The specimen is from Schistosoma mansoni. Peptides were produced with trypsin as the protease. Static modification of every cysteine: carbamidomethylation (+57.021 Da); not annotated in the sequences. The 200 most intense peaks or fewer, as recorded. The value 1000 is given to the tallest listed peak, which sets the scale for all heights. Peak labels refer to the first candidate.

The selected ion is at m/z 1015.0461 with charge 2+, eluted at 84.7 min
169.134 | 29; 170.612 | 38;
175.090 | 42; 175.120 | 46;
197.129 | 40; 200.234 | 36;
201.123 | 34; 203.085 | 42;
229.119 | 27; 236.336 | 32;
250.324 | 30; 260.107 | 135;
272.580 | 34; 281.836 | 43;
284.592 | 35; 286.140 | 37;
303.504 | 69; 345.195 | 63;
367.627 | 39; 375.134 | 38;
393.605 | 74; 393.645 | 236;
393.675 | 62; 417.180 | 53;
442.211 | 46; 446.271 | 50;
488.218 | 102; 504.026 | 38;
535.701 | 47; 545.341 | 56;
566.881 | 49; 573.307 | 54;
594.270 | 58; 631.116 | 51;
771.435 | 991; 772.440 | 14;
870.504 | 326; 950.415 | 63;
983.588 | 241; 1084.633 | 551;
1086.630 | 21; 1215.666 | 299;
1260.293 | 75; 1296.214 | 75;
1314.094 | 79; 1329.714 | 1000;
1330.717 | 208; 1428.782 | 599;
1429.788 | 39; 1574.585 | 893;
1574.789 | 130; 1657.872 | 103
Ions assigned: 169.134 VP-CO internal, 175.090 a2, 175.120 y1, 197.129 VP internal, 201.123 SL internal, 203.085 b2, 229.119 LD internal, 260.107 b3, 286.140 GLD internal, 417.180 MGLD internal, 446.271 y4, 488.218 b5, 545.341 y5, 771.435 y7, 772.440 y7 isotope, 870.504 y8, 983.588 y9, 1084.633 y10, 1215.666 y11, 1329.714 y12, 1330.717 y12 isotope, 1428.782 y13, 1429.788 y13 isotope
Possible sequences:
  AMGLDIVNMTLVPEVSLAR | 99%
PTMs: none
Bond coverage: 13 of 18
Source protein: S-methyl-5'-thioadenosine phosphorylase (I0B503)
Taxon: Schistosoma mansoni
Stretches of unproven order: A1-M2, L4-D5, P13-E14, S16-A18